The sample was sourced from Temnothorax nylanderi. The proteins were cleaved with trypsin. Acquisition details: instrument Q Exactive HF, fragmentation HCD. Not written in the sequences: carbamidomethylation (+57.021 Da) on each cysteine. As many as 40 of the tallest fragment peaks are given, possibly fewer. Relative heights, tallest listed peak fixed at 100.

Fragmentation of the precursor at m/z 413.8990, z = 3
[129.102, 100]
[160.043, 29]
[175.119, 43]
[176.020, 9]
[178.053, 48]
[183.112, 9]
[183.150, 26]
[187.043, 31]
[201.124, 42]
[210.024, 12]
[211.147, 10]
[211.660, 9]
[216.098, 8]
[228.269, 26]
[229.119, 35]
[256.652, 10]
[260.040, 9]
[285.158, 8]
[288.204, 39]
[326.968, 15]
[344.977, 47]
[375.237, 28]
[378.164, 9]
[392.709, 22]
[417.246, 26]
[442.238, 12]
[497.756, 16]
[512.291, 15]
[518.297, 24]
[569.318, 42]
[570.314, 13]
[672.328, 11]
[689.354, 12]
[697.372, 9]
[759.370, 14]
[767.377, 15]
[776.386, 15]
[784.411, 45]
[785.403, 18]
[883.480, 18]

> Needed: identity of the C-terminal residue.
Arginine, written R.

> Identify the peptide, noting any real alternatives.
{"KVEVSQGHSIR": 0.99}

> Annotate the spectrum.
y1: 175.119
b2-NH3: 211.147
y4^2+: 256.652
y5^2+: 285.158
y2: 288.204
y3: 375.237
y7^2+: 392.709
y8^2+: 442.238
y9-H2O^2+: 497.756
y4: 512.291
y5: 569.318
y6: 697.372
y7-NH3: 767.377
y7: 784.411
y8: 883.480

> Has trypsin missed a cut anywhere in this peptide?
Cleavage was missed after K1, for a total of 1.

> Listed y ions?
y1, y2, y3, y4, y5, y6, y7 and y8.